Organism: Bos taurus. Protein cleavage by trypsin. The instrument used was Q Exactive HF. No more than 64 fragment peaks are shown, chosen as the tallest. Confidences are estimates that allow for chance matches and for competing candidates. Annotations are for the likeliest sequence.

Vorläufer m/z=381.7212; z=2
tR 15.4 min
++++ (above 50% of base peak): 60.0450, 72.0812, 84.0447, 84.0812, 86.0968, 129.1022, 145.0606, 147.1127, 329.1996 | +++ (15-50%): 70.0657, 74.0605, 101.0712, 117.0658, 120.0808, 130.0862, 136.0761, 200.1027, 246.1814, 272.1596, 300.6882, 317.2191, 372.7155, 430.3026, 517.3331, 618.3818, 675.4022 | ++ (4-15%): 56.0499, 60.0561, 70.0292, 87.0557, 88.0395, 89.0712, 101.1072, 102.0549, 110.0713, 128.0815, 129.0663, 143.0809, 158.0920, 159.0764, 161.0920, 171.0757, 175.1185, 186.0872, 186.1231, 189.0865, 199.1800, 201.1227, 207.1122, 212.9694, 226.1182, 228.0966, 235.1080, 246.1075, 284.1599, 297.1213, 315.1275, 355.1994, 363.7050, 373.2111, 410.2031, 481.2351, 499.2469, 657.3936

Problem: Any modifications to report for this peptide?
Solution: No.

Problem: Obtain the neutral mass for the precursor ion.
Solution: (m/z − 1.00728) × 2 = 761.428 Da.

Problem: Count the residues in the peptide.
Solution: The peptide is 8 residues long.

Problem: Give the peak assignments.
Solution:
60.0450  a1
72.0812  imm(V)
74.0605  imm(T)
84.0812  imm(K-NH3)
86.0968  imm(L/I)
101.1072  imm(K)
117.0658  a2
129.1022  y1-H2O
130.0862  y1-NH3
145.0606  b2
147.1127  y1
159.0764  internal-GT
161.0920  internal-TS-CO
171.0757  internal-TS-H2O
189.0865  internal-TS
201.1227  internal-SI
228.0966  b3-H2O
246.1075  b3
246.1814  y2
272.1596  internal-SIA
300.6882  y6-H2O++
315.1275  b4-H2O
317.2191  y3
329.1996  y7-H2O++
372.7155  precursor-H2O++
373.2111  precursor-NH3++
430.3026  y4
499.2469  b6-H2O
517.3331  y5
618.3818  y6
657.3936  y7-H2O
675.4022  y7

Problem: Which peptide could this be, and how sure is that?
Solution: SGTSIAVK (high)

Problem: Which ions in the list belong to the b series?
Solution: b2 and b3.

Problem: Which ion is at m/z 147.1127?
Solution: Identity of m/z 147.1127: y1 - the last residue (K), charge 1+.